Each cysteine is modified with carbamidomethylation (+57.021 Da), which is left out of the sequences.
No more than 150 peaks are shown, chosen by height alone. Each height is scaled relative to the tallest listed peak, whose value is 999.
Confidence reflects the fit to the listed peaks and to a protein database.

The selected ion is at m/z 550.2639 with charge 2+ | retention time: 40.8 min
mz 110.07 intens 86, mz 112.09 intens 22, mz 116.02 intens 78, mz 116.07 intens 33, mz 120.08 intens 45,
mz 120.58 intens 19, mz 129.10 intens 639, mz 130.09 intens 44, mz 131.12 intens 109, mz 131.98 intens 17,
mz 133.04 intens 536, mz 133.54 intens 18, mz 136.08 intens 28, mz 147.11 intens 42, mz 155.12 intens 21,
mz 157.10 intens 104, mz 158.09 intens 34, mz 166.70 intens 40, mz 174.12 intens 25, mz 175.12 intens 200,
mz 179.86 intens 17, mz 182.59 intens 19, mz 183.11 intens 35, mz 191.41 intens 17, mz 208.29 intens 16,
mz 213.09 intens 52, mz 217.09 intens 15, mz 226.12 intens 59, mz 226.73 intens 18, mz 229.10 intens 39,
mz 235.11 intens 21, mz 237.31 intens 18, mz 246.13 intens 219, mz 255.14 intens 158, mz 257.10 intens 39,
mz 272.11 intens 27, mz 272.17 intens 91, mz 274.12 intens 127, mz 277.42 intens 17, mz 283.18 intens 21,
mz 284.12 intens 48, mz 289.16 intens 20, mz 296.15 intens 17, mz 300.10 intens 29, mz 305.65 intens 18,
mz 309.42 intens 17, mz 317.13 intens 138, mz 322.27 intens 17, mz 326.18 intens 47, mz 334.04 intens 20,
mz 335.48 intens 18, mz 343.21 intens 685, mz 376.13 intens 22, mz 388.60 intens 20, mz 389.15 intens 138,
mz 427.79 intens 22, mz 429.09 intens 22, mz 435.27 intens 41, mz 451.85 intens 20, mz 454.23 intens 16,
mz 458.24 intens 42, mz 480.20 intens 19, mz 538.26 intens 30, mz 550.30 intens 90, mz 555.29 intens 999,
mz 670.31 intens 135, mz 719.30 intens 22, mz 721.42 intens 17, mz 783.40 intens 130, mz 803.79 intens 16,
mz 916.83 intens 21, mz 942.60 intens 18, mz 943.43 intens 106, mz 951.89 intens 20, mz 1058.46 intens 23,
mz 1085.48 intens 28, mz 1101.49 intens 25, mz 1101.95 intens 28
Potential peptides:
* (+43.01)-ICLDPDAPR (prob. 99%)
Modifications: carbamylation on the N-terminus
Explained intensity: 74%
Species: Homo sapiens
Order not fixed by the main ion series: none
Fragment annotation: 112.09 = immonium R-NH3 | 129.10 = a1 | 133.04 = immonium C(cam) | 157.10 = b1 | 158.09 = y1-NH3 | 175.12 = y1 | 213.09 = internal-DP | 246.13 = internal-CL-CO | 255.14 = y2-NH3 | 272.17 = y2 | 274.12 = internal-CL | 284.12 = internal-PDA | 317.13 = b2 | 326.18 = y3-NH3 | 343.21 = y3 | 389.15 = internal-CLD | 458.24 = y4 | 538.26 = y5-NH3 | 555.29 = y5 | 670.31 = y6 | 783.40 = y7 | 943.43 = y8

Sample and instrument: Species of origin: Homo sapiens. Sample conditions: clinical group: histologically normal; time: adult; material: platelets; extract: basic reversed-phase peptide fractionation; method: basic reversed-phase fractionation, LTQ Orbitrap Velos; fraction: 20. Digestion was done with trypsin. The spectra were recorded with HCD fragmentation.